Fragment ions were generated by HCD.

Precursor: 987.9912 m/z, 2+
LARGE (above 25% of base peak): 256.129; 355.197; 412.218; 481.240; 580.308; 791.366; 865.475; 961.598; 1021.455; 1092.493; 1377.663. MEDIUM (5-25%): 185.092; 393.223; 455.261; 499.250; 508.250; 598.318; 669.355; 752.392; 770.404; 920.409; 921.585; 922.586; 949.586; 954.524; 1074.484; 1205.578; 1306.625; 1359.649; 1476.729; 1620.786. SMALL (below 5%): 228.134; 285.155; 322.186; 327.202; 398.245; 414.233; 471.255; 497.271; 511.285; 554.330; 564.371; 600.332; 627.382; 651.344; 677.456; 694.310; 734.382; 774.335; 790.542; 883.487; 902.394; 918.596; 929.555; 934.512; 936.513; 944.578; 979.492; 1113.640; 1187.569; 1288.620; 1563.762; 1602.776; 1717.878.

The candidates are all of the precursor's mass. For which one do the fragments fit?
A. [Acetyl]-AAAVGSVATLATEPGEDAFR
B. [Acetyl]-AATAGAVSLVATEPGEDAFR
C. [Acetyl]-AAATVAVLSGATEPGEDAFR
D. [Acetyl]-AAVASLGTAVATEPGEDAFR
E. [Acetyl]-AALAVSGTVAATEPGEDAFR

[Acetyl]-AAAVGSVATLATEPGEDAFR, option A. A count of matched b and y ions gives 24 for A, 11 for B, 12 for C, 13 for D and 11 for E.

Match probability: 0.99
Peak identities: 185.092 b2; 228.134 a3; 256.129 b3; 322.186 y2; 327.202 a4; 355.197 b4; 393.223 y3; 412.218 b5; 471.255 a6; 481.240 b6-18; 499.250 b6; 508.250 y4; 580.308 b7-18; 598.318 b7; 651.344 b8-18; 669.355 b8; 694.310 y6; 752.392 b9-18; 770.404 b9; 774.335 y7-17; 791.366 y7; 865.475 b10-18; 883.487 b10; 902.394 y8-18; 920.409 y8; 936.513 b11-18; 954.524 b11; 1021.455 y9; 1074.484 y10-18; 1092.493 y10; 1187.569 y11-18; 1205.578 y11; 1288.620 y12-18; 1306.625 y12; 1359.649 y13-18; 1377.663 y13; 1476.729 y14; 1563.762 y15; 1602.776 y16-18; 1620.786 y16